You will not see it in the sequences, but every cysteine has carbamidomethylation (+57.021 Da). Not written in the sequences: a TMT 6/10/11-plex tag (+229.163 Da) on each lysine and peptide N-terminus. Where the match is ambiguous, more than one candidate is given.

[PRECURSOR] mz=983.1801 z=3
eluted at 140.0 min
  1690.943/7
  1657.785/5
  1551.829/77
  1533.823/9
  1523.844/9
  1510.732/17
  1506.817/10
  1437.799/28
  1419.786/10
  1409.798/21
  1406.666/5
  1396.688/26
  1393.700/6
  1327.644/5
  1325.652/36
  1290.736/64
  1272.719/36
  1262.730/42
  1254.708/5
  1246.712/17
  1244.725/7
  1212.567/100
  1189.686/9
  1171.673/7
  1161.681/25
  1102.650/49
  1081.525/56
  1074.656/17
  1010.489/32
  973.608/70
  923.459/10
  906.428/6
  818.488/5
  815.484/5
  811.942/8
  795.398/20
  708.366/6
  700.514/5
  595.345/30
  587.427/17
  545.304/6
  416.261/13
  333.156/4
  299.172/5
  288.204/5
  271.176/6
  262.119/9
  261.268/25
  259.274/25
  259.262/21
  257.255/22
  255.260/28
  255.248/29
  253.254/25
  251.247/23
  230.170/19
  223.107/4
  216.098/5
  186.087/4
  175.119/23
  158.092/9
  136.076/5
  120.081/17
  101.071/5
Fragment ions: 101.071 = imm(Q), 120.081 = imm(F), 136.076 = imm(Y), 158.092 = y1-NH3, 175.119 = y1, 186.087 = internal NA, 216.098 = internal SQ, 230.170 = cleaved tag, 262.119 = internal FN, 271.176 = y2-NH3, 288.204 = y2, 299.172 = internal NAI, 333.156 = internal FNA, 416.261 = y3, 545.304 = y4, 587.427 = b1, 595.345 = b7²⁺, 700.514 = b2, 708.366 = y5, 795.398 = y6, 811.942 = b11²⁺, 906.428 = y7-NH3, 923.459 = y7, 973.608 = b5, 1010.489 = y8, 1074.656 = a6, 1081.525 = y9, 1102.650 = b6, 1161.681 = a7, 1171.673 = b7-H2O, 1189.686 = b7, 1212.567 = y10, 1262.730 = a8, 1272.719 = b8-H2O, 1290.736 = b8, 1325.652 = y11, 1396.688 = y12, 1409.798 = a9, 1419.786 = b9-H2O, 1437.799 = b9, 1510.732 = y13, 1523.844 = a10, 1533.823 = b10-H2O, 1551.829 = b10, 1657.785 = y14
Plausible peptides:
  KLGTDESTFNAIMASQSYEQLR | firm, 99%
Modified residues: only the fixed ones
Calculated mass: 2946.5163 Da
Precursor error: +0.7 ppm
Matched intensity: 78%
Taxon: Mytilus galloprovincialis
Stretches of unproven order: G3-D5

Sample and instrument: The sample under study is from Mytilus galloprovincialis. Proteolytic enzyme: trypsin. Instrument for these spectra: LTQ Orbitrap Elite.